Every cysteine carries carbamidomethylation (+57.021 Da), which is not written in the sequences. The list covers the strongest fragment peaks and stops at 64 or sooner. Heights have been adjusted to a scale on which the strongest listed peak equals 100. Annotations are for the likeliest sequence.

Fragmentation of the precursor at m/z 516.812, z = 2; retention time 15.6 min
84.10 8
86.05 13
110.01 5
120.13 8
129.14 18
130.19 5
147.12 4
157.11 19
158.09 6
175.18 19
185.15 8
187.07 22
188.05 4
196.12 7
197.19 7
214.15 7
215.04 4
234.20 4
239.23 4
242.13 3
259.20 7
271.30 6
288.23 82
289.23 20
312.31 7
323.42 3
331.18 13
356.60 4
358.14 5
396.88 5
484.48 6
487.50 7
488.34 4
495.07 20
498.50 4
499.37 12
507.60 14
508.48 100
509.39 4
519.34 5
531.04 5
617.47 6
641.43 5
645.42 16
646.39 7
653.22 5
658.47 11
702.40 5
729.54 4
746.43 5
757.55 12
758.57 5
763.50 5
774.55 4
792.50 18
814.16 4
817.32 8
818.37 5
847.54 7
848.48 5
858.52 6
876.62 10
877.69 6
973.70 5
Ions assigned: [(288.23, "y5 2+"), (175.18, "y1"), (157.11, "y1-H2O"), (129.14, "a1"), (645.42, "y6-NH3"), (86.05, "immonium L/I"), (757.55, "b7"), (658.47, "b6"), (876.62, "y8"), (259.20, "y2-NH3"), (646.39, "y6-NH3 isotope"), (877.69, "y8 isotope"), (763.50, "y7"), (746.43, "y7-NH3"), (641.43, "b6-NH3"), (758.57, "b7 isotope"), (729.54, "a7"), (242.13, "a2")]
Possible sequences:
1. RLTSTVVTR [very high, 99%]
PTMs: none; Molecular formula: C43H81N15O14; Monoisotopic mass: 1031.6087 Da; Intensity explained: 37%; Bonds covered: 6 of 8; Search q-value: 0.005; Source protein: Carrier superfamily protein (TGME49_208560, S8FC35); Position in protein: 284-292; Organism: Toxoplasma gondii; Measured neutral mass: 1031.609 Da

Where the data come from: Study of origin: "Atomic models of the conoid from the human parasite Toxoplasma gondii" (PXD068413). The sample originates from Toxoplasma gondii. The proteins were cleaved with trypsin. The data come from Orbitrap Eclipse. Fragment m/z values are accurate only to about 0.5.